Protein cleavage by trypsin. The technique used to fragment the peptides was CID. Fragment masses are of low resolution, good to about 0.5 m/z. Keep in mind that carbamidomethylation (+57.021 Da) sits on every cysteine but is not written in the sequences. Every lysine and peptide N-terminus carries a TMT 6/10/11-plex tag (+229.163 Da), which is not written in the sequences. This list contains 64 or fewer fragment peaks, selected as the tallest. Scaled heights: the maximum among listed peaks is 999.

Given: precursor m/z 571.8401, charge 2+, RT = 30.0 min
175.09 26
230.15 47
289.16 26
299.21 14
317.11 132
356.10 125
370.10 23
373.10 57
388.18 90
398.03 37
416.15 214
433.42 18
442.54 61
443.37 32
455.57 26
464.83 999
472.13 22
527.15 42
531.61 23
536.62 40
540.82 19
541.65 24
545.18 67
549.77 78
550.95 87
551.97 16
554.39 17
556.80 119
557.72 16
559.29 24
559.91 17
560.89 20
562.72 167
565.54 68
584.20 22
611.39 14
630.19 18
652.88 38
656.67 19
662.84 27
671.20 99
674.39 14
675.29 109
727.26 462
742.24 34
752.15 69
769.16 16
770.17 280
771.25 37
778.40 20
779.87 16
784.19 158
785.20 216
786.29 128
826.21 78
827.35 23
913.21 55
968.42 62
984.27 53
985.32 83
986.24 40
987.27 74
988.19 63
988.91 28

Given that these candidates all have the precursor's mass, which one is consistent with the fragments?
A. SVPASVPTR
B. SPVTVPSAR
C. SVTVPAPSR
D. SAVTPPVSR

Answer: A

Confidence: 0.99
Ions assigned: 175.09 y1, 289.16 a1, 317.11 b1, 356.10 y3-NH3, 373.10 y3, 388.18 a2, 416.15 b2, 472.13 y4, 559.29 y5, 562.72 prec-H2O(2+), 584.20 b4, 671.20 b5, 727.26 y7, 968.42 b8